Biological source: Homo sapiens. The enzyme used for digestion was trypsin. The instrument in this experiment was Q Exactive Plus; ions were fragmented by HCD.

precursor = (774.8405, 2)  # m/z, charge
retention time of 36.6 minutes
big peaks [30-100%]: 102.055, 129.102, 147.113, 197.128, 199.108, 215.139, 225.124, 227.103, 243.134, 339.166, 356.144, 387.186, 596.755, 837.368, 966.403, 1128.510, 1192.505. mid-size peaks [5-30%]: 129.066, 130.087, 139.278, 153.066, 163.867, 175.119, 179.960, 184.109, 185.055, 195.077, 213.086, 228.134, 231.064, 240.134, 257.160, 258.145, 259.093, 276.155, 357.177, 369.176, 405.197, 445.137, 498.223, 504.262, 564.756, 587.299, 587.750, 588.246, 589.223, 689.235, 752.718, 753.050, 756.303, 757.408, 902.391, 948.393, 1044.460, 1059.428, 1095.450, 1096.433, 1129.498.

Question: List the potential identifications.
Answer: ELNPEEGEM(+15.99)VEEK (very strong, 99%)

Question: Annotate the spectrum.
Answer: 102.055 = a1 | 129.102 = y1-H2O | 130.087 = y1-NH3 | 147.113 = y1 | 199.108 = int PE-CO | 215.139 = a2 | 225.124 = b2-H2O | 227.103 = int PE | 228.134 = int LN | 243.134 = b2 | 258.145 = y2-H2O | 259.093 = int EE | 276.155 = y2 | 339.166 = b3-H2O | 356.144 = int PEE | 357.177 = b3 | 387.186 = y3-H2O | 405.197 = y3 | 504.262 = y4 | 564.756 = y10-CH4SO(2+) | 587.299 = y5-CH4SO | 587.750 = y10-H2O(2+) | 588.246 = y10-NH3(2+) | 596.755 = y10(2+) | 837.368 = y7 | 948.393 = y8-H2O | 966.403 = y8 | 1095.450 = y9 | 1128.510 = y10-CH4SO | 1192.505 = y10